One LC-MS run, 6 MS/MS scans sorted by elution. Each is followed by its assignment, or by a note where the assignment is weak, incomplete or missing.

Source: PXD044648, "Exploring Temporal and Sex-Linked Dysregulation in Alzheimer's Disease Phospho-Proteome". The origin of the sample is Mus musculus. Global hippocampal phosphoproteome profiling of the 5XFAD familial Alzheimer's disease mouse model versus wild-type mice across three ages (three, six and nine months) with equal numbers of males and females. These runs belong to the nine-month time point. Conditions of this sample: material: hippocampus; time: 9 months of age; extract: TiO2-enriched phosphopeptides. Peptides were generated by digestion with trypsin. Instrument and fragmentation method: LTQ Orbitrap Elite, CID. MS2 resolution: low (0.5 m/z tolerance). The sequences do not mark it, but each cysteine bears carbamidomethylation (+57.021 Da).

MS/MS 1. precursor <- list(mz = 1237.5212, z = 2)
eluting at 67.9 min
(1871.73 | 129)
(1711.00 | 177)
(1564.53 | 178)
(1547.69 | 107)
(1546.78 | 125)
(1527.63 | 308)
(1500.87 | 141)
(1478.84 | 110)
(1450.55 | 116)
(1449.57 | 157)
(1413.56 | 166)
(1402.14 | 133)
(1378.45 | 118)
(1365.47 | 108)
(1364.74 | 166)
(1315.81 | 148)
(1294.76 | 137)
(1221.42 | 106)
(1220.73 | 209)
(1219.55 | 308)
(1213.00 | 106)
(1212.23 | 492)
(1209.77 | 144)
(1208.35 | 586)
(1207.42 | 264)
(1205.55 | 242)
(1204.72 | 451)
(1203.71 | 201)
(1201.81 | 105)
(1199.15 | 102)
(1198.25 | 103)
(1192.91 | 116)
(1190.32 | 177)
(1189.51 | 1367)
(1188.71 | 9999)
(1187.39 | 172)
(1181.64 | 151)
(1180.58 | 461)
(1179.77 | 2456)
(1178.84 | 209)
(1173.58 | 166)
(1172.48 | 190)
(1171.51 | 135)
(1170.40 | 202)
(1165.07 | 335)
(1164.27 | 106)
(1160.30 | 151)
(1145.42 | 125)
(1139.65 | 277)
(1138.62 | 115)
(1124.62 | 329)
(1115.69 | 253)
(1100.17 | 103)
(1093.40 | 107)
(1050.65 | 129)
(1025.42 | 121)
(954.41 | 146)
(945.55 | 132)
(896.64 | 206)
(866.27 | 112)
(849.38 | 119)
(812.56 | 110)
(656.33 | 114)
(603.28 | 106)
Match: RESVVS(ph)GDDRAEEDMDDVLEK, probability 0.50; RES(ph)VVSGDDRAEEDMDDVLEK, probability 0.40
The peaks do not settle the modification site.
From protein: Microtubule-associated protein 1B (Map1b, P14873)
Peak identities under the best match:
(1871.73 | 129) (unknown)
(1711.00 | 177) (unknown)
(1564.53 | 178) (unknown)
(1547.69 | 107) (unknown)
(1546.78 | 125) (unknown)
(1527.63 | 308) (b14-H3PO4)
(1500.87 | 141) (unknown)
(1478.84 | 110) (unknown)
(1450.55 | 116) (unknown)
(1449.57 | 157) (unknown)
(1413.56 | 166) (unknown)
(1402.14 | 133) (unknown)
(1378.45 | 118) (unknown)
(1365.47 | 108) (unknown)
(1364.74 | 166) (unknown)
(1315.81 | 148) (unknown)
(1294.76 | 137) (unknown)
(1221.42 | 106) (unknown)
(1220.73 | 209) (unknown)
(1219.55 | 308) (unknown)
(1213.00 | 106) (unknown)
(1212.23 | 492) (unknown)
(1209.77 | 144) (unknown)
(1208.35 | 586) (unknown)
(1207.42 | 264) (unknown)
(1205.55 | 242) (unknown)
(1204.72 | 451) (unknown)
(1203.71 | 201) (unknown)
(1201.81 | 105) (unknown)
(1199.15 | 102) (unknown)
(1198.25 | 103) (unknown)
(1192.91 | 116) (unknown)
(1190.32 | 177) (unknown)
(1189.51 | 1367) (unknown)
(1188.71 | 9999) (precursor-H3PO4^2+)
(1187.39 | 172) (unknown)
(1181.64 | 151) (unknown)
(1180.58 | 461) (unknown)
(1179.77 | 2456) (unknown)
(1178.84 | 209) (unknown)
(1173.58 | 166) (unknown)
(1172.48 | 190) (unknown)
(1171.51 | 135) (unknown)
(1170.40 | 202) (unknown)
(1165.07 | 335) (unknown)
(1164.27 | 106) (unknown)
(1160.30 | 151) (unknown)
(1145.42 | 125) (unknown)
(1139.65 | 277) (unknown)
(1138.62 | 115) (unknown)
(1124.62 | 329) (unknown)
(1115.69 | 253) (b20-H3PO4^2+)
(1100.17 | 103) (unknown)
(1093.40 | 107) (unknown)
(1050.65 | 129) (unknown)
(1025.42 | 121) (unknown)
(954.41 | 146) (unknown)
(945.55 | 132) (unknown)
(896.64 | 206) (unknown)
(866.27 | 112) (unknown)
(849.38 | 119) (unknown)
(812.56 | 110) (unknown)
(656.33 | 114) (unknown)
(603.28 | 106) (unknown)

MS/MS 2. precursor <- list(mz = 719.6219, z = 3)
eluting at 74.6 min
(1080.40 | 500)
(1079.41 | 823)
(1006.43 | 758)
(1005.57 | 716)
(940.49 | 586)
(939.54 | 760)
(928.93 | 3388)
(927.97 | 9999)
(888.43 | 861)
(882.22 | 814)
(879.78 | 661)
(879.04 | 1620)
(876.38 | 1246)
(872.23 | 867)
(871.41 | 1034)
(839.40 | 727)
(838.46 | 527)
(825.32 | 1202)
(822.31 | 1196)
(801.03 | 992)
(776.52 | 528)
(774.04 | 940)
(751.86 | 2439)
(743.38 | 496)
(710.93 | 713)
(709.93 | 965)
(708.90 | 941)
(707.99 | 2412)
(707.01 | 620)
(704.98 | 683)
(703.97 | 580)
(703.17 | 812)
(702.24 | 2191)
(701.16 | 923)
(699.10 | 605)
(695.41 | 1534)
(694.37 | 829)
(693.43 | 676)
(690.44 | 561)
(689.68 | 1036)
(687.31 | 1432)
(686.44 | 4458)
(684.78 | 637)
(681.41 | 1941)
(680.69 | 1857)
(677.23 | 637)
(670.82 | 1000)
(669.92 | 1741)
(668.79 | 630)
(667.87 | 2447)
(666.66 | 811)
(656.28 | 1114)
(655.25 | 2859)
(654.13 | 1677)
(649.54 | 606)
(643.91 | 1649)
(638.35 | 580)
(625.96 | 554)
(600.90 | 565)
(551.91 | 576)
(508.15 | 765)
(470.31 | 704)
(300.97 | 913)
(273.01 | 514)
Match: GASS(ph)PDM(ox)EPSYGGGLFDM(ox)VK, probability 0.60; GAS(ph)SPDM(ox)EPSYGGGLFDM(ox)VK, probability 0.20; GASSPDM(ox)EPS(ph)YGGGLFDM(ox)VK, probability 0.10
The peaks do not settle the modification site.
From protein: Auxilin (Dnajc6, Q80TZ3)
Peak identities under the best match:
(1080.40 | 500) (unknown)
(1079.41 | 823) (unknown)
(1006.43 | 758) (unknown)
(1005.57 | 716) (unknown)
(940.49 | 586) (y9 M+1)
(939.54 | 760) (y9)
(928.93 | 3388) (unknown)
(927.97 | 9999) (unknown)
(888.43 | 861) (unknown)
(882.22 | 814) (y8)
(879.78 | 661) (unknown)
(879.04 | 1620) (y16-H2O^2+)
(876.38 | 1246) (unknown)
(872.23 | 867) (unknown)
(871.41 | 1034) (unknown)
(839.40 | 727) (y15^2+)
(838.46 | 527) (unknown)
(825.32 | 1202) (y7 or b16^2+)
(822.31 | 1196) (unknown)
(801.03 | 992) (unknown)
(776.52 | 528) (b16-H3PO4^2+)
(774.04 | 940) (unknown)
(751.86 | 2439) (b15^2+)
(743.38 | 496) (unknown)
(710.93 | 713) (unknown)
(709.93 | 965) (unknown)
(708.90 | 941) (unknown)
(707.99 | 2412) (unknown)
(707.01 | 620) (unknown)
(704.98 | 683) (unknown)
(703.97 | 580) (unknown)
(703.17 | 812) (unknown)
(702.24 | 2191) (unknown)
(701.16 | 923) (unknown)
(699.10 | 605) (unknown)
(695.41 | 1534) (b14^2+)
(694.37 | 829) (unknown)
(693.43 | 676) (unknown)
(690.44 | 561) (unknown)
(689.68 | 1036) (unknown)
(687.31 | 1432) (unknown)
(686.44 | 4458) (b14-H2O^2+)
(684.78 | 637) (unknown)
(681.41 | 1941) (unknown)
(680.69 | 1857) (unknown)
(677.23 | 637) (unknown)
(670.82 | 1000) (unknown)
(669.92 | 1741) (unknown)
(668.79 | 630) (unknown)
(667.87 | 2447) (unknown)
(666.66 | 811) (b13^2+)
(656.28 | 1114) (y5 M+1)
(655.25 | 2859) (y5)
(654.13 | 1677) (unknown)
(649.54 | 606) (unknown)
(643.91 | 1649) (y12^2+)
(638.35 | 580) (unknown)
(625.96 | 554) (unknown)
(600.90 | 565) (unknown)
(551.91 | 576) (y10^2+)
(508.15 | 765) (y4)
(470.31 | 704) (y9^2+)
(300.97 | 913) (unknown)
(273.01 | 514) (unknown)

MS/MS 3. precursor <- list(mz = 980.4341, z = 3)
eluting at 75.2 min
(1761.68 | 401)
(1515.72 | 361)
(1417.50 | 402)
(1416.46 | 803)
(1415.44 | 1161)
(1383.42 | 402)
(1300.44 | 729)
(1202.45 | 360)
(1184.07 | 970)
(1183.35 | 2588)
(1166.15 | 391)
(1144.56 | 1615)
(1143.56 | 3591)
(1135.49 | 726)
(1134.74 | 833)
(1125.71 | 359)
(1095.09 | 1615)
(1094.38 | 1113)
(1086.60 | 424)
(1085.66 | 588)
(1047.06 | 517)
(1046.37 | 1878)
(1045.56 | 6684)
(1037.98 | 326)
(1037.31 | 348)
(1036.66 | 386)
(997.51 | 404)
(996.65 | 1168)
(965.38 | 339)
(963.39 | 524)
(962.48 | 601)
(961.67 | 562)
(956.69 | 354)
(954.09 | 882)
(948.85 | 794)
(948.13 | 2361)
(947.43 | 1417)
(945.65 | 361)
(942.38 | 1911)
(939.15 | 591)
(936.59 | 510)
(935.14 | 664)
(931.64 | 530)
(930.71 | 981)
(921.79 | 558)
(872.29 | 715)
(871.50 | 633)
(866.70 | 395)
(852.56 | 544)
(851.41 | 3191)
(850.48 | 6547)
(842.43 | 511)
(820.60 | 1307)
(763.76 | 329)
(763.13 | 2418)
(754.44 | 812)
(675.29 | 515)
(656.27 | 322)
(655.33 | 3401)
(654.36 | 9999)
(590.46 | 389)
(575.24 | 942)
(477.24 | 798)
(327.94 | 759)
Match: TYET(ph)PPPS(ph)PGLDPTFSNQPVPPDAVR, probability 0.60; T(ph)YETPPPS(ph)PGLDPTFSNQPVPPDAVR, probability 0.20; TY(ph)ETPPPS(ph)PGLDPTFSNQPVPPDAVR, probability 0.10
The peaks do not settle the modification site.
From protein: MAGUK p55 subfamily member 2 (Mpp2, Q9WV34)
Peak identities under the best match:
(1761.68 | 401) (unknown)
(1515.72 | 361) (b14-H3PO4)
(1417.50 | 402) (unknown)
(1416.46 | 803) (b12 M+1)
(1415.44 | 1161) (b12)
(1383.42 | 402) (b25^2+)
(1300.44 | 729) (b11)
(1202.45 | 360) (b11-H3PO4)
(1184.07 | 970) (unknown)
(1183.35 | 2588) (y22^2+)
(1166.15 | 391) (unknown)
(1144.56 | 1615) (unknown)
(1143.56 | 3591) (b20^2+)
(1135.49 | 726) (unknown)
(1134.74 | 833) (y21^2+ or b20-H2O^2+)
(1125.71 | 359) (y21-H2O^2+)
(1095.09 | 1615) (unknown)
(1094.38 | 1113) (b19^2+ or b20-H3PO4^2+)
(1086.60 | 424) (unknown)
(1085.66 | 588) (unknown)
(1047.06 | 517) (unknown)
(1046.37 | 1878) (unknown)
(1045.56 | 6684) (b18^2+)
(1037.98 | 326) (unknown)
(1037.31 | 348) (unknown)
(1036.66 | 386) (unknown)
(997.51 | 404) (unknown)
(996.65 | 1168) (b18-H3PO4^2+)
(965.38 | 339) (unknown)
(963.39 | 524) (unknown)
(962.48 | 601) (unknown)
(961.67 | 562) (unknown)
(956.69 | 354) (unknown)
(954.09 | 882) (y18^2+)
(948.85 | 794) (unknown)
(948.13 | 2361) (precursor-H3PO4^3+)
(947.43 | 1417) (unknown)
(945.65 | 361) (unknown)
(942.38 | 1911) (unknown)
(939.15 | 591) (unknown)
(936.59 | 510) (unknown)
(935.14 | 664) (unknown)
(931.64 | 530) (unknown)
(930.71 | 981) (unknown)
(921.79 | 558) (unknown)
(872.29 | 715) (unknown)
(871.50 | 633) (unknown)
(866.70 | 395) (unknown)
(852.56 | 544) (unknown)
(851.41 | 3191) (y8 M+1)
(850.48 | 6547) (y8)
(842.43 | 511) (unknown)
(820.60 | 1307) (y15^2+)
(763.76 | 329) (unknown)
(763.13 | 2418) (y14^2+)
(754.44 | 812) (unknown)
(675.29 | 515) (unknown)
(656.27 | 322) (unknown)
(655.33 | 3401) (y6 M+1)
(654.36 | 9999) (y6)
(590.46 | 389) (y11^2+)
(575.24 | 942) (b4)
(477.24 | 798) (b4-H3PO4)
(327.94 | 759) (unknown)

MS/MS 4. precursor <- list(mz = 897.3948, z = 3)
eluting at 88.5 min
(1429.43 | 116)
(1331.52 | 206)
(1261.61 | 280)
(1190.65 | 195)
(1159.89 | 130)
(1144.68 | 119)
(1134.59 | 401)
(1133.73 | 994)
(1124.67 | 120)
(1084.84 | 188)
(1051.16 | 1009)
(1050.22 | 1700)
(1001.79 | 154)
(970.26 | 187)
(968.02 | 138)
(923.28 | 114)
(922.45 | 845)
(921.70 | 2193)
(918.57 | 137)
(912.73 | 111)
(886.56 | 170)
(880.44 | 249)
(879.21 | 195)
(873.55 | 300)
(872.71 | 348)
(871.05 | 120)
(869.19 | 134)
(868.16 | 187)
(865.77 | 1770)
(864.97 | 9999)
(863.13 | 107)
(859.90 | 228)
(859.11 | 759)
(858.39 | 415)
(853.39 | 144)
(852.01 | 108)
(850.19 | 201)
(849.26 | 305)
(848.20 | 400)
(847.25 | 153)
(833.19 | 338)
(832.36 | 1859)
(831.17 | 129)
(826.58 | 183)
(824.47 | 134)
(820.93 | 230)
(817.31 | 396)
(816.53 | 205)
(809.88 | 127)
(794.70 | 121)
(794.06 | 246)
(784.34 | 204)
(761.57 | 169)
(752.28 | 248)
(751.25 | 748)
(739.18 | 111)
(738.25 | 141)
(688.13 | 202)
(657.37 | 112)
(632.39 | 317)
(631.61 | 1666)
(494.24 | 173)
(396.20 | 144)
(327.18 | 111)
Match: SGS(ph)LS(ph)PCPPGDTLPWNLPLHEQK, probability 0.50; S(ph)GSLS(ph)PCPPGDTLPWNLPLHEQK, probability 0.50
The peaks do not settle the modification site.
From protein: Microtubule-actin cross-linking factor 1, isoforms 1/2/3/4 (Macf1, Q9QXZ0)
Peak identities under the best match:
(1429.43 | 116) (unknown)
(1331.52 | 206) (b13-H3PO4)
(1261.61 | 280) (y10)
(1190.65 | 195) (unknown)
(1159.89 | 130) (unknown)
(1144.68 | 119) (unknown)
(1134.59 | 401) (unknown)
(1133.73 | 994) (y19^2+)
(1124.67 | 120) (unknown)
(1084.84 | 188) (unknown)
(1051.16 | 1009) (unknown)
(1050.22 | 1700) (y18^2+)
(1001.79 | 154) (unknown)
(970.26 | 187) (unknown)
(968.02 | 138) (unknown)
(923.28 | 114) (unknown)
(922.45 | 845) (unknown)
(921.70 | 2193) (y16^2+ or b17-H3PO4^2+)
(918.57 | 137) (unknown)
(912.73 | 111) (unknown)
(886.56 | 170) (unknown)
(880.44 | 249) (unknown)
(879.21 | 195) (unknown)
(873.55 | 300) (unknown)
(872.71 | 348) (unknown)
(871.05 | 120) (unknown)
(869.19 | 134) (unknown)
(868.16 | 187) (unknown)
(865.77 | 1770) (unknown)
(864.97 | 9999) (precursor-H3PO4^3+)
(863.13 | 107) (unknown)
(859.90 | 228) (unknown)
(859.11 | 759) (unknown)
(858.39 | 415) (unknown)
(853.39 | 144) (unknown)
(852.01 | 108) (unknown)
(850.19 | 201) (unknown)
(849.26 | 305) (unknown)
(848.20 | 400) (unknown)
(847.25 | 153) (unknown)
(833.19 | 338) (unknown)
(832.36 | 1859) (unknown)
(831.17 | 129) (unknown)
(826.58 | 183) (unknown)
(824.47 | 134) (unknown)
(820.93 | 230) (unknown)
(817.31 | 396) (unknown)
(816.53 | 205) (unknown)
(809.88 | 127) (unknown)
(794.70 | 121) (unknown)
(794.06 | 246) (unknown)
(784.34 | 204) (unknown)
(761.57 | 169) (unknown)
(752.28 | 248) (unknown)
(751.25 | 748) (unknown)
(739.18 | 111) (unknown)
(738.25 | 141) (unknown)
(688.13 | 202) (y11^2+)
(657.37 | 112) (unknown)
(632.39 | 317) (unknown)
(631.61 | 1666) (y10^2+)
(494.24 | 173) (unknown)
(396.20 | 144) (unknown)
(327.18 | 111) (unknown)

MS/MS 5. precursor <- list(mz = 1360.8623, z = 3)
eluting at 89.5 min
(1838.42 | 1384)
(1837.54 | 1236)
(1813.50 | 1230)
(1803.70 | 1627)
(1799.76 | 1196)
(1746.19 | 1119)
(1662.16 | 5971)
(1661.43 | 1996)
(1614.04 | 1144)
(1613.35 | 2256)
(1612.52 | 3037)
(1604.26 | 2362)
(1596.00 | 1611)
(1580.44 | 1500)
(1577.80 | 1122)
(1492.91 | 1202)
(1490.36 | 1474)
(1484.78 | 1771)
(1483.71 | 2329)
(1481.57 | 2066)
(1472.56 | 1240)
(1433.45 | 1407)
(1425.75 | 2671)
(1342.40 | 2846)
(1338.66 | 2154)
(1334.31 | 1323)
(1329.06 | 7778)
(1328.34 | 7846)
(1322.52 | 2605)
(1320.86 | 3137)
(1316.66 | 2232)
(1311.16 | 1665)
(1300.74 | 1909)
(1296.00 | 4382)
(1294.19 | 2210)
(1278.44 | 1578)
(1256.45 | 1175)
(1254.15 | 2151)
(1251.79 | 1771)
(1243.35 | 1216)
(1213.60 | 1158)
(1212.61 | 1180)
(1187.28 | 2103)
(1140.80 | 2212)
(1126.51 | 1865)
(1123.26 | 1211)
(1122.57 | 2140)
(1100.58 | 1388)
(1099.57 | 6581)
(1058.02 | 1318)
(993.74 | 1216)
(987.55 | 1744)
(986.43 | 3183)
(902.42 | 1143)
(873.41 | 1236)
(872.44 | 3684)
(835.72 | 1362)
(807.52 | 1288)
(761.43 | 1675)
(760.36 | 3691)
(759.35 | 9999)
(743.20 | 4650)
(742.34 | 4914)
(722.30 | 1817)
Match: DETEYEYS(ph)GS(ph)EEEEEENDSGEPSSILNLPGESTLR, probability 0.30; DETEY(ph)EYS(ph)GSEEEEEENDSGEPSSILNLPGESTLR, probability 0.10; DETEYEY(ph)SGS(ph)EEEEEENDSGEPSSILNLPGESTLR, probability 0.10; DET(ph)EYEYSGS(ph)EEEEEENDSGEPSSILNLPGESTLR, probability 0.10
The peaks do not settle the modification site.
Peak identities under the best match:
(1838.42 | 1384) (b14 M+1)
(1837.54 | 1236) (b14)
(1813.50 | 1230) (unknown)
(1803.70 | 1627) (y31^2+)
(1799.76 | 1196) (unknown)
(1746.19 | 1119) (unknown)
(1662.16 | 5971) (unknown)
(1661.43 | 1996) (b28^2+ or b29-H3PO4^2+)
(1614.04 | 1144) (unknown)
(1613.35 | 2256) (unknown)
(1612.52 | 3037) (b28-H3PO4^2+)
(1604.26 | 2362) (unknown)
(1596.00 | 1611) (b27-H2O^2+)
(1580.44 | 1500) (unknown)
(1577.80 | 1122) (unknown)
(1492.91 | 1202) (y27^2+)
(1490.36 | 1474) (unknown)
(1484.78 | 1771) (y14 M+1)
(1483.71 | 2329) (y14)
(1481.57 | 2066) (unknown)
(1472.56 | 1240) (unknown)
(1433.45 | 1407) (unknown)
(1425.75 | 2671) (unknown)
(1342.40 | 2846) (b23-H3PO4^2+)
(1338.66 | 2154) (unknown)
(1334.31 | 1323) (unknown)
(1329.06 | 7778) (unknown)
(1328.34 | 7846) (precursor-H3PO4^3+)
(1322.52 | 2605) (unknown)
(1320.86 | 3137) (unknown)
(1316.66 | 2232) (unknown)
(1311.16 | 1665) (unknown)
(1300.74 | 1909) (unknown)
(1296.00 | 4382) (unknown)
(1294.19 | 2210) (unknown)
(1278.44 | 1578) (unknown)
(1256.45 | 1175) (unknown)
(1254.15 | 2151) (unknown)
(1251.79 | 1771) (y23^2+)
(1243.35 | 1216) (unknown)
(1213.60 | 1158) (unknown)
(1212.61 | 1180) (y11)
(1187.28 | 2103) (y22^2+)
(1140.80 | 2212) (unknown)
(1126.51 | 1865) (unknown)
(1123.26 | 1211) (unknown)
(1122.57 | 2140) (y21^2+)
(1100.58 | 1388) (y10 M+1)
(1099.57 | 6581) (y10)
(1058.02 | 1318) (y20^2+)
(993.74 | 1216) (y19^2+)
(987.55 | 1744) (y9 M+1)
(986.43 | 3183) (y9)
(902.42 | 1143) (unknown)
(873.41 | 1236) (y8 M+1)
(872.44 | 3684) (y8)
(835.72 | 1362) (unknown)
(807.52 | 1288) (unknown)
(761.43 | 1675) (unknown)
(760.36 | 3691) (y7 M+1)
(759.35 | 9999) (y7)
(743.20 | 4650) (unknown)
(742.34 | 4914) (y14^2+ or y7-NH3)
(722.30 | 1817) (unknown)

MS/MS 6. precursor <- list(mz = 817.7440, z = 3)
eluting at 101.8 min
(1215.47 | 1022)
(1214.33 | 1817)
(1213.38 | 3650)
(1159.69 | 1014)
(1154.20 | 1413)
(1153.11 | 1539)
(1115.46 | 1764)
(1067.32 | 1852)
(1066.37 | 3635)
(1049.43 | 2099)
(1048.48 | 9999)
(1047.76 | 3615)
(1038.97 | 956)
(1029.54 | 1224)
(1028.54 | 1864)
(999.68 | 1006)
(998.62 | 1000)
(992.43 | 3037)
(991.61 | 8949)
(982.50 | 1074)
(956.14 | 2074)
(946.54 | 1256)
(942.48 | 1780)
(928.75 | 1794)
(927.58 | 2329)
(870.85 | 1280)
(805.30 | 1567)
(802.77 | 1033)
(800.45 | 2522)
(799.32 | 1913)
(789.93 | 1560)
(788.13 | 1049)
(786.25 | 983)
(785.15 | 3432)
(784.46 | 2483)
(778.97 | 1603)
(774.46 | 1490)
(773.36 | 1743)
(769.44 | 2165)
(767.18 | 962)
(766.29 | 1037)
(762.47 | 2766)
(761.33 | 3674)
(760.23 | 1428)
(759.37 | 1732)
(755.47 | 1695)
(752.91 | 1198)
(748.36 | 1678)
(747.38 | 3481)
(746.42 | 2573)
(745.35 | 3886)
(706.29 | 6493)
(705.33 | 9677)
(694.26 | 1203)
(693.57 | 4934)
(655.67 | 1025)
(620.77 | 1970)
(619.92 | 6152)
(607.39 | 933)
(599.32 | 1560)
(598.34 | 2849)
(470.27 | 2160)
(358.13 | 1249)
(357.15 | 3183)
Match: VIST(ph)PPT(ph)PIFPISDDIGAIPIK, probability 0.50; VIS(ph)TPPT(ph)PIFPISDDIGAIPIK, probability 0.25; VIS(ph)T(ph)PPTPIFPISDDIGAIPIK, probability 0.15
The peaks do not settle the modification site.
From protein: Receptor-type tyrosine-protein phosphatase zeta (Ptprz1, B9EKR1)
Peak identities under the best match:
(1215.47 | 1022) (unknown)
(1214.33 | 1817) (b10 M+1)
(1213.38 | 3650) (b10)
(1159.69 | 1014) (unknown)
(1154.20 | 1413) (unknown)
(1153.11 | 1539) (b21^2+)
(1115.46 | 1764) (b10-H3PO4)
(1067.32 | 1852) (b9 M+1)
(1066.37 | 3635) (b9)
(1049.43 | 2099) (unknown)
(1048.48 | 9999) (b19^2+)
(1047.76 | 3615) (unknown)
(1038.97 | 956) (b19-H2O^2+)
(1029.54 | 1224) (y10 M+1)
(1028.54 | 1864) (y10)
(999.68 | 1006) (unknown)
(998.62 | 1000) (unknown)
(992.43 | 3037) (unknown)
(991.61 | 8949) (b18^2+)
(982.50 | 1074) (b18-H2O^2+)
(956.14 | 2074) (b17^2+)
(946.54 | 1256) (unknown)
(942.48 | 1780) (b18-H3PO4^2+)
(928.75 | 1794) (unknown)
(927.58 | 2329) (b16^2+)
(870.85 | 1280) (b15^2+)
(805.30 | 1567) (unknown)
(802.77 | 1033) (unknown)
(800.45 | 2522) (unknown)
(799.32 | 1913) (unknown)
(789.93 | 1560) (unknown)
(788.13 | 1049) (unknown)
(786.25 | 983) (unknown)
(785.15 | 3432) (precursor-H3PO4^3+)
(784.46 | 2483) (unknown)
(778.97 | 1603) (unknown)
(774.46 | 1490) (unknown)
(773.36 | 1743) (unknown)
(769.44 | 2165) (unknown)
(767.18 | 962) (unknown)
(766.29 | 1037) (unknown)
(762.47 | 2766) (unknown)
(761.33 | 3674) (unknown)
(760.23 | 1428) (unknown)
(759.37 | 1732) (unknown)
(755.47 | 1695) (unknown)
(752.91 | 1198) (unknown)
(748.36 | 1678) (unknown)
(747.38 | 3481) (unknown)
(746.42 | 2573) (unknown)
(745.35 | 3886) (unknown)
(706.29 | 6493) (unknown)
(705.33 | 9677) (unknown)
(694.26 | 1203) (unknown)
(693.57 | 4934) (y13^2+)
(655.67 | 1025) (b11^2+)
(620.77 | 1970) (unknown)
(619.92 | 6152) (y12^2+)
(607.39 | 933) (unknown)
(599.32 | 1560) (unknown)
(598.34 | 2849) (y6)
(470.27 | 2160) (y4)
(358.13 | 1249) (unknown)
(357.15 | 3183) (y3)